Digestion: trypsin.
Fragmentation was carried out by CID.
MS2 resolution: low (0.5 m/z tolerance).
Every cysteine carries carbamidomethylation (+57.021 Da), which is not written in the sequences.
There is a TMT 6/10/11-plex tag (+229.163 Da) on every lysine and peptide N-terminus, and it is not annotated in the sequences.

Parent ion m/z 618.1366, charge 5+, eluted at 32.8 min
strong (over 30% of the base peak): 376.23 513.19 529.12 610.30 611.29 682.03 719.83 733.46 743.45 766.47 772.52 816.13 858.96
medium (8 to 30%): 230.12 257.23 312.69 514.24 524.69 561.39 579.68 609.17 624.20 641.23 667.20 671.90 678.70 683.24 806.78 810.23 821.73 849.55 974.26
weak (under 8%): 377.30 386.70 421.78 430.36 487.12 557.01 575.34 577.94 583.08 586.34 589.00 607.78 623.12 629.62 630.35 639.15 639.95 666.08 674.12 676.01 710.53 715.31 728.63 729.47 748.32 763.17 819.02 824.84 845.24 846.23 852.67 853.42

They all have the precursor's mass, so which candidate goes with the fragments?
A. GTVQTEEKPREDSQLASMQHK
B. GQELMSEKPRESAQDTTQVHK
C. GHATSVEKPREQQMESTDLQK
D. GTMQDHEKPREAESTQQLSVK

Option A. Series b and y, matched ions: 24 for A, 9 for B, 2 for C and 3 for D.

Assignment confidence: 99%
Labelled peaks: 376.23 y1; 513.19 y2; 257.23 y2++; 641.23 y3; 772.52 y4; 386.70 y4++; 974.26 b7; 529.12 b10+++; 610.30 b12+++; 682.03 b14+++; 719.83 b15+++; 816.13 b18+++; 858.96 b19+++; 624.20 y3-NH3; 377.30 y1 13C; 514.24 y2 13C